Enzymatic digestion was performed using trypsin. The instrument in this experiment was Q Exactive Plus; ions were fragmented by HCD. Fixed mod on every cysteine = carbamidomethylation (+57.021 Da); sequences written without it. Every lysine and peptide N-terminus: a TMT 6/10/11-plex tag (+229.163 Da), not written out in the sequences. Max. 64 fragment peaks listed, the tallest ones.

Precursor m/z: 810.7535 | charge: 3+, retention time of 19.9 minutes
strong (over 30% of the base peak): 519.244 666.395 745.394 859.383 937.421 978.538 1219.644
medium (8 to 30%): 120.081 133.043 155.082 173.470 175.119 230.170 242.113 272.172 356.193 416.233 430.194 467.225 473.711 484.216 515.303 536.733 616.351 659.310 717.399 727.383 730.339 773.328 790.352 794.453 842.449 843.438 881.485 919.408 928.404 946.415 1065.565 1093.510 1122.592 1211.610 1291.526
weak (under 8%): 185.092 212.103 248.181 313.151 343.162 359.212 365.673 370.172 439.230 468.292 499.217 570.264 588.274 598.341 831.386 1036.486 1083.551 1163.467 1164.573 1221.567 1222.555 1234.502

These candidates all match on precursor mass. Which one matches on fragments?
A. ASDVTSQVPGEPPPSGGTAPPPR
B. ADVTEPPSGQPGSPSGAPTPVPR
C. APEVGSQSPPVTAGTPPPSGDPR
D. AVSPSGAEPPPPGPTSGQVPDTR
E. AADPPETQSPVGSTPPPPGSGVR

B - ADVTEPPSGQPGSPSGAPTPVPR.

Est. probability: 0.99
Ions assigned: {"155.08": "PG internal", "175.12": "y_1", "185.09": "PS internal", "230.17": "intact tag", "242.11": "PSG internal", "272.17": "y_2", "313.15": "PSGA internal", "370.17": "PSGQ internal", "416.23": "b_2", "467.23": "PPSGQ internal", "468.29": "y_4", "515.30": "b_3", "598.34": "b_4-H2O", "616.35": "b_4", "666.40": "y_6", "717.40": "a_5", "727.38": "b_5-H2O", "745.39": "b_5", "794.45": "y_8", "842.45": "b_6", "843.44": "y_18^2", "881.49": "y_9", "978.54": "y_10", "1065.57": "y_11", "1083.55": "b_9", "1122.59": "y_12", "1211.61": "b_10", "1219.64": "y_13"}